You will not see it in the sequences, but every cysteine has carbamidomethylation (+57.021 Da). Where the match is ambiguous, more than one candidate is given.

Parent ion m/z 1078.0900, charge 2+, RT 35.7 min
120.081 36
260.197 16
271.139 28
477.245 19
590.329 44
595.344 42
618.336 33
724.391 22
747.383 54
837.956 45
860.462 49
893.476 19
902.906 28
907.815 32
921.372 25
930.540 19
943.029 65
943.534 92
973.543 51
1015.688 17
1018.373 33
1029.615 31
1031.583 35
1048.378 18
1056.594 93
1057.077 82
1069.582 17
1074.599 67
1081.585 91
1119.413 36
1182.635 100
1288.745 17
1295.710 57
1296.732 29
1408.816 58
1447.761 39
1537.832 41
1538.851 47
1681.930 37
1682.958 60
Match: (+43.01)-NLPLHELITPEFISTFIK - 99%
Mods: carbamylation on the N-terminus
Monoisotopic mass: 2154.1725 Da
Mass error: -3.3 ppm
From protein: Ribonuclease P protein subunit p40 (RPP40, O75818)
Peak identities:
120.081: Imm-F
260.197: y2
271.139: b2
477.245: int(PLHE)
590.329: int(PLHEL)
595.344: y5
618.336: b5
724.391: b12++
747.383: b6
837.956: y14++
860.462: b7
943.029: y16++
943.534: y16++ iso1
973.543: b8
1056.594: b9-H2O
1069.582: prec-NH3++
1074.599: b9
1081.585: y9
1182.635: y10
1295.710: y11
1408.816: y12
1447.761: b12
1537.832: y13

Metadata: Organism(s): Homo sapiens. Recorded for this sample: run type: fraction series; strain: HEK293; material: cells; fraction: 09. The digesting enzyme was trypsin. Fragmentation was done with HCD.